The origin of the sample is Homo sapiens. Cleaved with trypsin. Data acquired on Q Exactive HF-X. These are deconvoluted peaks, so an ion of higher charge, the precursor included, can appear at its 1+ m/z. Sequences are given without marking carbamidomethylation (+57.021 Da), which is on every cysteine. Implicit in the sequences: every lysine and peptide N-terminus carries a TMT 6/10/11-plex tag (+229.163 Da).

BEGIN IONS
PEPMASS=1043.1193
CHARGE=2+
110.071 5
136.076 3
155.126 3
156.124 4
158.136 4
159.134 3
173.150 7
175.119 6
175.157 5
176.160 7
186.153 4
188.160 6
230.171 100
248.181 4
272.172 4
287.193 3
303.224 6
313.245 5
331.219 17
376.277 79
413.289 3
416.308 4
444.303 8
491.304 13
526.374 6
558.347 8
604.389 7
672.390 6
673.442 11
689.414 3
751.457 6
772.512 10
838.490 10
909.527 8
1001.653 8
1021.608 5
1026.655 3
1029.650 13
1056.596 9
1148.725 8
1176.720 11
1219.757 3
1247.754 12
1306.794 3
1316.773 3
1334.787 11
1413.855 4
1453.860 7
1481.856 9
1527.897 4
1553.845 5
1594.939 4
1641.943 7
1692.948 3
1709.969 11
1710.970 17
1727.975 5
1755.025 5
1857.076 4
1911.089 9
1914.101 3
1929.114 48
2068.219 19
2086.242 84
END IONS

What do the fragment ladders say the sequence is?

At charge 2+, a precursor m/z of 1043.1193 gives a neutral mass of 2084.224 Da.

Take water plus a proton (19.018) as the start and read the y series from the C-terminus:
y1 376.277: +357.259 = K(+229.16)
y2 491.304: +115.027 = D
y3 604.389: +113.085 = L/I
y4 751.457: +147.068 = F
y5 838.490: +87.033 = S
y6 909.527: +71.037 = A
y7 1056.596: +147.069 = F
y8 1413.855: +357.259 = K(+229.16)
y9 1527.897: +114.042 = N
y10 1641.943: +114.046 = N
y11 1755.025: +113.082 = L/I
Interval from the last y ion to the full peptide (MH+): 330.21 = T with the terminal +229.16

Reading the b ions from the N-terminus, with a proton (1.007) as the start:
b1 331.219: +330.212 = T with the terminal +229.16
b2 444.303: +113.084 = L/I
b3 558.347: +114.044 = N
b4 672.390: +114.043 = N
b5 1029.650: +357.260 = K(+229.16)
b6 1176.720: +147.070 = F
b7 1247.754: +71.034 = A
b8 1334.787: +87.033 = S
b9 1481.856: +147.069 = F
b10 1594.939: +113.083 = L/I
b11 1709.969: +115.030 = D
Remaining mass between the last b ion and MH+ - H2O: 357.25 = K(+229.16)

TLNNKFASFIDK is the matched peptide, and its calculated mass is 2084.224 Da. These steps cannot tell L from I.

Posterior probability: 99%
Explained peaks: 376.28 (y1), 491.30 (y2), 604.39 (y3), 751.46 (y4), 838.49 (y5), 909.53 (y6), 1056.60 (y7), 1413.86 (y8), 1527.90 (y9), 1641.94 (y10), 1755.03 (y11), 331.22 (b1), 444.30 (b2), 558.35 (b3), 672.39 (b4), 1029.65 (b5), 1176.72 (b6), 1247.75 (b7), 1334.79 (b8), 1481.86 (b9), 1594.94 (b10), 1709.97 (b11), 1316.77 (b8-H2O), 1692.95 (b11-NH3), 303.22 (a1), 416.31 (a2), 1001.65 (a5), 1148.73 (a6), 1219.76 (a7), 1306.79 (a8), 1453.86 (a9), 230.17 (cleaved tag), 1710.97 (b11 iso1)